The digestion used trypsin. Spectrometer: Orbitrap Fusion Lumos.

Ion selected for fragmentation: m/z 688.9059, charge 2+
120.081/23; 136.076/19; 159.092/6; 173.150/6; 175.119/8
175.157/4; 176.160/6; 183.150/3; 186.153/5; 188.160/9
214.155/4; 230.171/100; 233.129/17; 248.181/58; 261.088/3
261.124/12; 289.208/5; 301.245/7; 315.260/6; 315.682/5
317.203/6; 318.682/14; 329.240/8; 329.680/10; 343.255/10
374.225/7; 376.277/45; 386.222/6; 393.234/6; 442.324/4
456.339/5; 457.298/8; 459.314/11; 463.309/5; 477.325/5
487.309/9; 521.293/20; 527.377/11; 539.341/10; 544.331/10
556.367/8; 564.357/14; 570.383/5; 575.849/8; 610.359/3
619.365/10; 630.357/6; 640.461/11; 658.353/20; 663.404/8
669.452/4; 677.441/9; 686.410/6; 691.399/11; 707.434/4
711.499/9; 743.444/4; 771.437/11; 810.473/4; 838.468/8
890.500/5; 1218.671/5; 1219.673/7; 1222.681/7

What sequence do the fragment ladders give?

At charge 2+, a precursor m/z of 688.9059 gives a neutral mass of 1375.797 Da.

y ions, from the C-terminus, starting at water plus a proton (19.018):
y1 376.277: +357.259 = K(+229.16)
y2 539.341: +163.064 = Y
y3 686.410: +147.069 = F
y5 890.500: +204.090 = a gap that may be F + G (this step gives no order)
Remaining mass between the last y ion and MH+: 486.30 = a gap that may be R + T, after taking off the terminal +229.16 (this step gives no order)

b series, read from the N-terminus, starting from a proton (1.007):
b1 317.203: +316.196 = S with the terminal +229.16
b2 374.225: +57.022 = G
b3 487.309: +113.084 = L/I
b4 544.331: +57.022 = G
b5 691.399: +147.068 = F
b6 838.468: +147.069 = F
The gap from the last b ion to the whole peptide (MH+, less water) is 520.33, which corresponds to a gap that may be K(+229.16) + Y (this step gives no order)

Peptide: [TMT6plex]-SGLGFFYK[TMT6plex] | calculated mass: 1375.791 Da. Caveat: nothing in these steps tells L from I.

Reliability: 0.99
Fragment assignments: 376.277: y1 +K[TMT6plex]; 539.341: y2 +Y; 686.410: y3 +F; 890.500: y5 +GF; 317.203: b1 +[TMT6plex]-S; 374.225: b2 +G; 487.309: b3 +L; 544.331: b4 +G; 691.399: b5 +F; 838.468: b6 +F; 289.208: a1; 459.314: a3; 663.404: a5; 810.473: a6; 120.081: F immonium; 136.076: Y immonium; 230.171: tag ion
Probably mixed in: [TMT6plex]-YQHLPYIQIISTK[TMT6plex] (3+), giving 477.325: y2; 521.293: b2; 564.357: y3; 658.353: b3; 677.441: y4; 771.437: b4